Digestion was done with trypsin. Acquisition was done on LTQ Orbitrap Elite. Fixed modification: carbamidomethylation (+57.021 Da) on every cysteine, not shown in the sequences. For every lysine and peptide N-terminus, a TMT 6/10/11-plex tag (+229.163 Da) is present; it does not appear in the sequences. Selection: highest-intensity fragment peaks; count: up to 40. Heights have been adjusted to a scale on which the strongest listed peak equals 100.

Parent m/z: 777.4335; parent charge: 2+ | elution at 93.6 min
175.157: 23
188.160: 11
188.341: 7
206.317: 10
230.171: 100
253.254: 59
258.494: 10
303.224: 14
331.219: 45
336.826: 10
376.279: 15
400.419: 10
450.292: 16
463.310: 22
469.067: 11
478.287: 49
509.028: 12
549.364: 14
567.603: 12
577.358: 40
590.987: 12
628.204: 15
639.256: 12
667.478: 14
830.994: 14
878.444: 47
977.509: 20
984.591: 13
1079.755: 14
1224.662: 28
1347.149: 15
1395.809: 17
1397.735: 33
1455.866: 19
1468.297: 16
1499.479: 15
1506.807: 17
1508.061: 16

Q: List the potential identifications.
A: TFVVGDENSK
Confidence: 99%

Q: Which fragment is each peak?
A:
y1: 376.279
y2: 463.310
y6: 878.444
b1: 331.219
b2: 478.287
b3: 577.358
b7: 977.509
a1: 303.224
a2: 450.292
a3: 549.364
intact tag: 230.171

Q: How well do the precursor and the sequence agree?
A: Since the calculated m/z is 777.4324, the error works out to +1.4 ppm.